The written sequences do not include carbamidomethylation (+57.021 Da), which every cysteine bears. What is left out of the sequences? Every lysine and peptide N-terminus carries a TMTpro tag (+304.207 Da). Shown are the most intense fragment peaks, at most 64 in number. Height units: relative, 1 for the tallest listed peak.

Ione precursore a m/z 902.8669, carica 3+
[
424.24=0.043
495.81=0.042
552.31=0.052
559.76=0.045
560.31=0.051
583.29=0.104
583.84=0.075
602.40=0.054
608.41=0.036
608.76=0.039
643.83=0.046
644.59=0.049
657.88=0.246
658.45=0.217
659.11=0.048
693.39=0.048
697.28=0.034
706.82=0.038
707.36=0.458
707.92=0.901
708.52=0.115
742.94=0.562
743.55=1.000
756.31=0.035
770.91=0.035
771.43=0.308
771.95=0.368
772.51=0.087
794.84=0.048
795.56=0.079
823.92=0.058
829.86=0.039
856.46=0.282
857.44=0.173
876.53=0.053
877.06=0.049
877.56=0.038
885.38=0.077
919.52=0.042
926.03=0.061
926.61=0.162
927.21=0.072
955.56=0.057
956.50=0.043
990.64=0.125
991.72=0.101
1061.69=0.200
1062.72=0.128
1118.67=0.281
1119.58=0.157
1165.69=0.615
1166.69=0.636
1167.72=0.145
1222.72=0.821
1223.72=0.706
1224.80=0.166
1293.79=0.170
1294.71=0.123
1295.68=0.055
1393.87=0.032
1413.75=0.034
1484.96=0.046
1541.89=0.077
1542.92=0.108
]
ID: ALIGPYAAGPVVAGPIVPDLLAATR
Confidence in the match: 99%
Calculated mass: 2705.5805 Da
Error: -0.6 ppm
Share of listed intensity explained: 58%
Bonds covered: 11 of 24
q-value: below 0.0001
Source protein: Regulator of polyketide synthase expression (KY5_2464, A0A291Q7A4)
Organism: Streptomyces formicae
Precursor neutral mass: 2705.579 Da
Fragment annotation:
- y8, 856.46
- y9 +V, 955.56
- y11 +PI, 1165.69
- y11^2, 583.29
- y12 +G, 1222.72
- y13 +A, 1293.79
- b3 +ALI, 602.40
- b6 +GPY, 919.52
- b7 +A, 990.64
- b8 +A, 1061.69
- b9 +G, 1118.67
- b11^2 +PV, 657.88
- b12 +V, 1413.75
- b12^2, 707.92
- b13 +A, 1484.96
- b13^2, 742.94
- b14 +G, 1541.89
- b14^2, 771.95
- b16^2 +PI, 876.53
- b17^2 +V, 926.03
- y8 isotope, 857.44
- y9 isotope, 956.50
- b7 isotope, 991.72
- b8 isotope, 1062.72
- b9 isotope, 1119.58
- y12 isotope, 1223.72
- y13 isotope, 1294.71

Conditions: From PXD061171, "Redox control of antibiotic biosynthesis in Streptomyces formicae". Source organism: Streptomyces formicae. Recorded for this sample: material: whole-cell biomass; medium: SFM agar; time: 5 days growth. Digestion of the proteins employed trypsin. Note that the data were acquired on Orbitrap Eclipse with CID fragmentation. Fragment m/z values are accurate only to about 0.5.